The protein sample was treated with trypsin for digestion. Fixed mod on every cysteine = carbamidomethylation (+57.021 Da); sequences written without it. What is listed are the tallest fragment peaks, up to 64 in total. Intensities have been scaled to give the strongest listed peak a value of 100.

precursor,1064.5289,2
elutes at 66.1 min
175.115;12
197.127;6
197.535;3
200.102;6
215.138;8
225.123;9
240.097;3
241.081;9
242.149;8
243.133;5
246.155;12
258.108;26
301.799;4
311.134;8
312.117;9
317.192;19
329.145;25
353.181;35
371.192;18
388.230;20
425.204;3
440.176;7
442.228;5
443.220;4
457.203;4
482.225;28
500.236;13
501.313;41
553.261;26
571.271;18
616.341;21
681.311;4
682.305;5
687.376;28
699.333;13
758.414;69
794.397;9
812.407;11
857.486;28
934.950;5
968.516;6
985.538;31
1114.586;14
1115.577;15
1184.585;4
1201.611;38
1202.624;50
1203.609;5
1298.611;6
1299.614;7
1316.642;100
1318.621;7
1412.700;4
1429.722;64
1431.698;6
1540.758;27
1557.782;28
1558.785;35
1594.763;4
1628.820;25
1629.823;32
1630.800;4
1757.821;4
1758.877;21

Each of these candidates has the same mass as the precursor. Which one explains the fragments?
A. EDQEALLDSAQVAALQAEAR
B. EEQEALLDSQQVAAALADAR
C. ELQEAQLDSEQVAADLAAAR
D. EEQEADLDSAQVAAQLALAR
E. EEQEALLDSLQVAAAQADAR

(C)
Matches (b and y ions) = 4 for A, 6 for B, 21 for C, 1 for D and 1 for E.

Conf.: 0.99
Peak assignments: 246.155 (y2) | 317.192 (y3) | 388.230 (y4) | 501.313 (y5) | 616.341 (y6) | 687.376 (y7) | 758.414 (y8) | 857.486 (y9) | 985.538 (y10) | 1114.586 (y11) | 1201.611 (y12) | 1316.642 (y13) | 1429.722 (y14) | 1557.782 (y15) | 1628.820 (y16) | 243.133 (b2) | 371.192 (b3) | 500.236 (b4) | 571.271 (b5) | 699.333 (b6) | 812.407 (b7) | 968.516 (y10-17) | 1184.585 (y12-17) | 1299.614 (y13-17) | 1412.700 (y14-17) | 1540.758 (y15-17) | 934.950 (y18-17^2) | 225.123 (b2-18) | 353.181 (b3-18) | 482.225 (b4-18) | 553.261 (b5-18) | 681.311 (b6-18) | 682.305 (b6-17) | 794.397 (b7-18) | 215.138 (a2) | 200.102 (int AQ) | 240.097 (int QE-18) | 242.149 (int LQ) | 258.108 (int QE) | 311.134 (int QEA-18) | 329.145 (int QEA) | 442.228 (int LQEA) | 457.203 (int QEAQ) | 1202.624 (y12 13C) | 1558.785 (y15 13C) | 1629.823 (y16 13C)